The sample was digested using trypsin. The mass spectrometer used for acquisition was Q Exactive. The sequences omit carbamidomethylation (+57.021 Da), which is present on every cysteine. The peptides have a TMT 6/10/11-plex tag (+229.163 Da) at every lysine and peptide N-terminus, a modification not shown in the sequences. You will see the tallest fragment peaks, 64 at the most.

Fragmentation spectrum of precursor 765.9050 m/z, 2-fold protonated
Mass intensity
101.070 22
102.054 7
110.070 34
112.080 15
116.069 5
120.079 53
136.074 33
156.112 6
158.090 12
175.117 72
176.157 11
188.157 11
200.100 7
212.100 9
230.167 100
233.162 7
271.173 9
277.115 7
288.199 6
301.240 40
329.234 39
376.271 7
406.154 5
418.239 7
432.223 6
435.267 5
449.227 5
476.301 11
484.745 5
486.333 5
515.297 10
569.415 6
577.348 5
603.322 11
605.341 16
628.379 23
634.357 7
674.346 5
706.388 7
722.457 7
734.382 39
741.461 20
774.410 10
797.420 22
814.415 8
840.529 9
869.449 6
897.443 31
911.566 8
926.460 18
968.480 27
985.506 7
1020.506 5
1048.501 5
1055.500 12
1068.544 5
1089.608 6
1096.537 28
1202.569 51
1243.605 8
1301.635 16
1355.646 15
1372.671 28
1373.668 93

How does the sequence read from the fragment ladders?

The 2+ precursor ion, m/z 765.9050, has neutral mass 1529.795 Da.

y ladder as read from the C-terminus, with water plus a proton (19.018) as the base:
y1 175.117: +156.099 = R
y2 288.199: +113.082 = L/I
y3 435.267: +147.068 = F
y5 634.357: +199.090 = a gap consistent with A + Q
y6 797.420: +163.063 = Y
y7 926.460: +129.040 = E
y8 1055.500: +129.040 = E
y9 1202.569: +147.069 = F
Final y -> MH+: 328.23 = V with the terminal +229.16

b ladder as read from the N-terminus, with a proton (1.007) as the base:
b1 329.234: +328.227 = V with the terminal +229.16
b2 476.301: +147.067 = F
b3 605.341: +129.040 = E
b4 734.382: +129.041 = E
b5 897.443: +163.061 = Y
b6 968.480: +71.037 = A
b7 1096.537: +128.057 = Q
b8 1243.605: +147.068 = F
End of the b ladder to MH+ - H2O: 269.19 = a gap consistent with L/I + R

Peptide: VFEEYAQFLR | calculated mass: 1529.808 Da. The masses do not tell L from I, so that choice is not read from the ladders.

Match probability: 99%
Peaks accounted for:
  175.12 y1 +R
  288.20 y2 +L
  435.27 y3 +F
  634.36 y5 +AQ
  797.42 y6 +Y
  926.46 y7 +E
  1055.50 y8 +E
  1202.57 y9 +F
  329.23 b1 +V
  476.30 b2 +F
  605.34 b3 +E
  734.38 b4 +E
  897.44 b5 +Y
  968.48 b6 +A
  1096.54 b7 +Q
  1243.61 b8 +F
  158.09 y1-NH3
  271.17 y2-NH3
  418.24 y3-NH3
  301.24 a1
  577.35 a3
  706.39 a4
  869.45 a5
  1068.54 a7
  200.10 int. AQ
  277.12 int. FE
  406.15 int. FEE
  101.07 imm Q
  102.05 imm E
  120.08 imm F
  136.07 imm Y
  230.17 whole tag